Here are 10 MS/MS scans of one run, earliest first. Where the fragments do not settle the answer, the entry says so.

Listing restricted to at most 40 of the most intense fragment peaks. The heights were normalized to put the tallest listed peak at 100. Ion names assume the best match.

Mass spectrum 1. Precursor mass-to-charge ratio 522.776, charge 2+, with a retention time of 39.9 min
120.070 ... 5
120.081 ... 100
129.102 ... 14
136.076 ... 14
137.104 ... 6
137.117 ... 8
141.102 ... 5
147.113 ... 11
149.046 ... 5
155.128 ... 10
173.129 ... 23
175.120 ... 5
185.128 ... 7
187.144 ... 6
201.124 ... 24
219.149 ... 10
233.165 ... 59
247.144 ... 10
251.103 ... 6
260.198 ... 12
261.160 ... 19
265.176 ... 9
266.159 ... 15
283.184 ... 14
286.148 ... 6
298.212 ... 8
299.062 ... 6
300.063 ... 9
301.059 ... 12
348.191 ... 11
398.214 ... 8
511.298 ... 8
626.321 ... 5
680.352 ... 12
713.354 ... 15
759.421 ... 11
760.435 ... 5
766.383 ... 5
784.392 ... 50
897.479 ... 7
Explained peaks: 155.128 y1+ +K[Label:13C(6)15N(2)], 283.184 y2+ +Q, 398.214 y3+ +D, 511.298 y4+ +L, 626.321 y5+ +D, 713.354 y6+ +S, 784.392 y7+ +A, 897.479 y8+ +L, 261.160 b2+ +FL, 137.117 y1-H2O+, 265.176 y2-H2O+, 266.159 y2-NH3+, 247.144 y4-H2O++, 766.383 y7-H2O+, 233.165 a2+, 185.128 internal LA, 120.081 immonium F
Possible identities:
1. FLASDLDQK[Label:13C(6)15N(2)]: 99%

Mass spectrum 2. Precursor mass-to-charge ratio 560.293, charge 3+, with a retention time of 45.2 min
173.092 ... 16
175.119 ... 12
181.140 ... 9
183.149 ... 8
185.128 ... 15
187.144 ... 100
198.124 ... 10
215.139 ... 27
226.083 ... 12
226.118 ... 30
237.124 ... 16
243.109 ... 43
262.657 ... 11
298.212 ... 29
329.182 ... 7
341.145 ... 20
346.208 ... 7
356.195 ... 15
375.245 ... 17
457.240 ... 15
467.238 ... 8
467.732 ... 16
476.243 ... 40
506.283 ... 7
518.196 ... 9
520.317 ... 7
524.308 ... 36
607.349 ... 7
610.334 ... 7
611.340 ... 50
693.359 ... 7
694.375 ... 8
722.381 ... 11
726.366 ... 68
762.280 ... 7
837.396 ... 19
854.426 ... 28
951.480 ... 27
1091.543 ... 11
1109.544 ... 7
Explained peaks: 185.128 y1+ +R[Label:13C(6)15N(4)], 298.212 y2+ +L, 524.308 y4+ +PE, 262.657 y4++, 611.340 y5+ +S, 726.366 y6+ +D, 854.426 y7+ +Q, 951.480 y8+ +P, 476.243 y8++, 1109.544 y10+ +GT, 215.139 b2+ +TL, 329.182 b3+ +N, 457.240 b4+ +Q, 837.396 y7-NH3+, 467.238 y8-H2O++, 467.732 y8-NH3++, 1091.543 y10-H2O+, 187.144 a2+, 198.124 internal PQ-CO, 226.118 internal PQ, 243.109 internal NQ, 341.145 internal PQD, 356.195 internal LNQ
Possible identities:
1. TLNQLGTPQDSPELR[Label:13C(6)15N(4)]: 99%

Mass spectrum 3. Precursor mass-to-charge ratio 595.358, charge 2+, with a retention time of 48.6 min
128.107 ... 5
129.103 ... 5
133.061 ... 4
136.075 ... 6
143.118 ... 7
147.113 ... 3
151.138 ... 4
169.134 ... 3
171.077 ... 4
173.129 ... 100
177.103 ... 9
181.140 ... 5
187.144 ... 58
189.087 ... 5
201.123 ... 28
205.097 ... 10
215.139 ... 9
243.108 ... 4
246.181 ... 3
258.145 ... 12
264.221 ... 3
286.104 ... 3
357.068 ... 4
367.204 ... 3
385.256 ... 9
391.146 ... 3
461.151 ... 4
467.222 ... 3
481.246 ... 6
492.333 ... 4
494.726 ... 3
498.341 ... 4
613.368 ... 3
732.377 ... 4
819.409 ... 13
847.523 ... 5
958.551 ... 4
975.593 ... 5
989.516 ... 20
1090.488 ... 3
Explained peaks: 151.138 y1+ +K[Label:2H(4)], 264.221 y2+ +L, 492.333 y4+ +VE, 847.523 y7+ +NQL, 975.593 y8+ +Q, 215.139 b2+ +TL, 958.551 y8-NH3+, 187.144 a2+
Possible identities:
1. TLQNQLVELK[Label:2H(4)]: 70%

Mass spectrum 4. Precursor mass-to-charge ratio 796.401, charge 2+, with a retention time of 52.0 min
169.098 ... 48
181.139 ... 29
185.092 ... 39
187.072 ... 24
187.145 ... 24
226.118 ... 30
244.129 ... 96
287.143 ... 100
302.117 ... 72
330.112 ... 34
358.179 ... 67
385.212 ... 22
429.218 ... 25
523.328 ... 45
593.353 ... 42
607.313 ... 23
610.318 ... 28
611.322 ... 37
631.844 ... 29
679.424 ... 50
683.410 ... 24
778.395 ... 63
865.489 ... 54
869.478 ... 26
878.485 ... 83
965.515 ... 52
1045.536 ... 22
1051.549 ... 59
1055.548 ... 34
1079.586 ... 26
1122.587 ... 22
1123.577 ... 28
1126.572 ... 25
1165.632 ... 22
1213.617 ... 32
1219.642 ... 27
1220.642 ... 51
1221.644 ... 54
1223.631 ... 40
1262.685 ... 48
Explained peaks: 593.353 y5+, 878.485 y8+ +PTS, 965.515 y9+ +S, 1165.632 y11+ +SL, 1262.685 y12+ +P, 631.844 y12++, 330.112 b2+ +TC[+125.0477], 302.117 a2+, 385.212 internal PSLS, 610.318 internal PTSPLN
Possible identities:
1. TC[+125.0477]PSLSPTSPLNNK[+8.0142]: 80%

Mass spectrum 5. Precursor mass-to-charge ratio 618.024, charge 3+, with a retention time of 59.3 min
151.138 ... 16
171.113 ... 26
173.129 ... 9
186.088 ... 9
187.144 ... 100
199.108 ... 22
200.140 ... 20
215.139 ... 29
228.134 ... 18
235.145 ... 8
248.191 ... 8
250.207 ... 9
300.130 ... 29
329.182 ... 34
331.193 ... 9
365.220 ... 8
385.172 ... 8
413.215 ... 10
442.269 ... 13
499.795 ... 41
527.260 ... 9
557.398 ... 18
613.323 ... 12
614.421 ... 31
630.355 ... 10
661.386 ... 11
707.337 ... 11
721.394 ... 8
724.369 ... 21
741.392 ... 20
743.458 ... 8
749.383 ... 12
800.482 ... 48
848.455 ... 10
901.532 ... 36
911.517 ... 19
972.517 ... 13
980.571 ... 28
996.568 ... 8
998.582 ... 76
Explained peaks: 151.138 y1+ +K[Label:2H(4)], 250.207 y2+ +V, 557.398 y5+ +PPL, 614.421 y6+ +G, 743.458 y7+ +E, 800.482 y8+ +G, 901.532 y9+ +T, 998.582 y10+ +P, 499.795 y10++, 215.139 b2+ +TL, 329.182 b3+ +N, 442.269 b4+ +I, 613.323 b6+ +NG, 741.392 b7+ +Q, 980.571 y10-H2O+, 724.369 b7-NH3+, 187.144 a2+, 171.113 internal PT-CO, 186.088 internal GQ, 199.108 internal PT, 200.140 internal LN-CO, 228.134 internal LN, 300.130 internal NGQ, 365.220 internal GPPL, 385.172 internal PTGE, 413.215 internal INGQ
Possible identities:
1. TLNINGQIPTGEGPPLVK[Label:2H(4)]: 99%

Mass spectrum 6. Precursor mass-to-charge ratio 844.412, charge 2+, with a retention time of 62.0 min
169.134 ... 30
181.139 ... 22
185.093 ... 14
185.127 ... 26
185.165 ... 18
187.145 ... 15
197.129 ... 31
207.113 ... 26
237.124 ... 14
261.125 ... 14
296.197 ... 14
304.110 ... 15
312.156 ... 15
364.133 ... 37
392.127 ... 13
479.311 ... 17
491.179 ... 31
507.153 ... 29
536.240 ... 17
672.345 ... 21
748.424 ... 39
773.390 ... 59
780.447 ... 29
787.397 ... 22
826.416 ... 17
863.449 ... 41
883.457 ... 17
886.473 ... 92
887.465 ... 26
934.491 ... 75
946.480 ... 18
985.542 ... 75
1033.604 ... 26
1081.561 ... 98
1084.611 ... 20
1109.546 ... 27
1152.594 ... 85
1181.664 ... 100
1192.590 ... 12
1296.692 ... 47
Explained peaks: 181.139 y1+ +R[+6.0201], 672.345 y5+, 773.390 y6+ +T, 886.473 y7+ +L, 985.542 y8+ +V, 1084.611 y9+ +V, 1181.664 y10+ +P, 1296.692 y11+ +D, 392.127 b2+ +YC[+125.0477], 507.153 b3+ +D, 364.133 a2+, 296.197 internal PVV, 312.156 internal DPV
Possible identities:
1. YC[+125.0477]DPVVLTYQAER[+6.0201]: 90%

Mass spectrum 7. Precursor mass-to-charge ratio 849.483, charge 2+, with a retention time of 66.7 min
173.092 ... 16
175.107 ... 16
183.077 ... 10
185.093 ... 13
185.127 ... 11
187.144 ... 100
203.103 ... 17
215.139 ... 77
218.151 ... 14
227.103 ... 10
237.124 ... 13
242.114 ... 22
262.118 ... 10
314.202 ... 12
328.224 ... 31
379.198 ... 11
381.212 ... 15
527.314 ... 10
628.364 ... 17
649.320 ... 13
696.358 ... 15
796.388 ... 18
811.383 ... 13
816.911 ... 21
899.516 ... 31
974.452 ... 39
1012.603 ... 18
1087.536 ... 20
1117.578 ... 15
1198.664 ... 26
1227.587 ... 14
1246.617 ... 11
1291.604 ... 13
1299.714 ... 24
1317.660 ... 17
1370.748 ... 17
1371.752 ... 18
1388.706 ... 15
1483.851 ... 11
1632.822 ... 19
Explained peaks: 314.202 y2+ +YK[Label:2H(4)], 527.314 y4+ +NV, 628.364 y5+ +T, 899.516 y8+ +GTL, 1012.603 y9+ +L, 1198.664 y11+ +GE, 1299.714 y12+ +T, 1370.748 y13+ +A, 215.139 b2+ +TI, 328.224 b3+ +L, 187.144 a2+, 173.092 internal AT, 185.127 internal LA, 1371.752 y13+ 13C
Possible identities:
1. TILATGELGTLTNVYK[Label:2H(4)]: 99%

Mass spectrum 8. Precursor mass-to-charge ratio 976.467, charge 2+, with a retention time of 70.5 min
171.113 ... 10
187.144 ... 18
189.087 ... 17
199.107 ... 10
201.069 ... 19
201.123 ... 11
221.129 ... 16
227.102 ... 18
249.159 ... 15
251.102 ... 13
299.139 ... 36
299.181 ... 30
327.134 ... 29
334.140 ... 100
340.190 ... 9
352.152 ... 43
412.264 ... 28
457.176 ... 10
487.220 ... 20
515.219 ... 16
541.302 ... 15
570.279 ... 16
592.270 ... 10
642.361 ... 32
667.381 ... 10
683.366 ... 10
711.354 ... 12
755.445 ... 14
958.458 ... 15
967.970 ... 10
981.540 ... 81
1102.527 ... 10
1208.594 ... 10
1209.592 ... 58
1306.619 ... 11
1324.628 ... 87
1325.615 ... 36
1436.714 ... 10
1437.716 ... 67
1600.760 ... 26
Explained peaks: 299.181 y3+ +GSK[+8.0142], 412.264 y4+ +I, 541.302 y5+ +E, 642.361 y6+ +T, 755.445 y7+ +L, 981.540 y9+ +PE, 1209.592 y10+ +C[+125.0477], 1324.628 y11+ +D, 1437.716 y12+ +L, 1600.760 y13+ +Y, 189.087 b2+ +TS, 352.152 b3+ +Y, 515.219 b4+ +Y, 1306.619 y11-H2O+, 334.140 b3-H2O+, 487.220 a4+, 171.113 internal IG, 199.107 internal PE-CO, 227.102 internal PE, 251.102 internal SY, 299.139 internal YY-CO, 327.134 internal YY, 340.190 internal PEL, 457.176 internal LDC[+125.0477], 570.279 internal PELTE, 683.366 internal PELTEI
Possible identities:
1. TSYYLDC[+125.0477]PELTEIGSK[+8.0142]: 90%

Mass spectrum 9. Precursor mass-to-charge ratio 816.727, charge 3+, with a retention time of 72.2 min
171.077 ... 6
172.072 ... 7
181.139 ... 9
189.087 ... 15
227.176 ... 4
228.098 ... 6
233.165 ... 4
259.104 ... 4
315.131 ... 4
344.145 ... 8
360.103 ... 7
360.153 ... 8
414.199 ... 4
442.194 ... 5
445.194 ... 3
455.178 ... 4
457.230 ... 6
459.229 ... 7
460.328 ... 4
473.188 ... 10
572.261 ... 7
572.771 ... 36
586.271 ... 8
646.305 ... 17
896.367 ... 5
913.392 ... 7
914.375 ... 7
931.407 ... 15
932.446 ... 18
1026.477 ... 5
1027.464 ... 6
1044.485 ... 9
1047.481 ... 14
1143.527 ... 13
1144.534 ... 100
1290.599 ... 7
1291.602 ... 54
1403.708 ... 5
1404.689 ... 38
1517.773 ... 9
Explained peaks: 181.139 y1+ +R[+6.0201], 460.328 y3+ +FK[+4.0251], 1047.481 y7+, 1144.534 y8+ +P, 572.771 y8++, 1291.602 y9+ +F, 646.305 y9++, 1404.689 y10+ +I, 1517.773 y11+ +I, 189.087 b2+ +TS, 360.153 b4+ +GN, 931.407 b9+, 1044.485 b10+ +I, 171.077 b2-H2O+, 228.098 b3-H2O+, 442.194 b5-NH3+, 913.392 b9-H2O+, 914.375 b9-NH3+, 1026.477 b10-H2O+, 1027.464 b10-NH3+, 172.072 internal GN, 227.176 internal LI, 259.104 internal SGN, 344.145 internal VED, 360.103 internal EDD, 457.230 internal DDLI, 473.188 internal EDDL
Possible identities:
1. TSGNVEDDLIIFPDDC[+125.0477]EFK[+4.0251]R[+6.0201]: 90%

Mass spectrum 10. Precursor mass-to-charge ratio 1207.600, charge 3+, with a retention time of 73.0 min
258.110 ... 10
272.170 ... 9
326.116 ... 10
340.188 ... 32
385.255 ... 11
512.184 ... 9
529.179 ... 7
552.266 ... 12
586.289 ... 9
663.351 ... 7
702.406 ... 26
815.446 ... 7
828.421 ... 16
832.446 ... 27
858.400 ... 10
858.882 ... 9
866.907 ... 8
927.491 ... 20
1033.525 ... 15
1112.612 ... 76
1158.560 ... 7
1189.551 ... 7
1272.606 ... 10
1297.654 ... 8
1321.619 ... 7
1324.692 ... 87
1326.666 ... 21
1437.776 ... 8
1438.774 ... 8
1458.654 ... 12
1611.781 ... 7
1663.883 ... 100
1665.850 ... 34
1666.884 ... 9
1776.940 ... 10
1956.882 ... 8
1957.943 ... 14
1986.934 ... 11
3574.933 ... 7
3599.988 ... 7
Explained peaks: 272.170 y2+ +PR, 385.255 y3+ +L, 815.446 y7+, 1112.612 y10+ +PSL, 1324.692 y12+ +PD, 1437.776 y13+ +L, 1663.883 y15+ +PE, 832.446 y15++, 1776.940 y16+ +I, 586.289 b6+, 828.421 b7+ +K[GG], 927.491 b8+ +V, 1272.606 b11+ +TED, 1458.654 b13+ +GE, 858.400 b15++ +QE, 1956.882 b17+ +QI, 258.110 internal EQ, 340.188 internal IPE, 552.266 internal PELPD, 1438.774 y13+ 13C
Possible identities:
1. VASEAQK[GG]VTEDGEQEQIPELPDPSLEMGILPR at M+1: 85%

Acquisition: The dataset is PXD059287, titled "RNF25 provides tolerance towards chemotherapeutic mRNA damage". Organism: Homo sapiens. The peptides come from proteins digested with trypsin. MS2 spectra: HCD, acquired on Q Exactive Plus.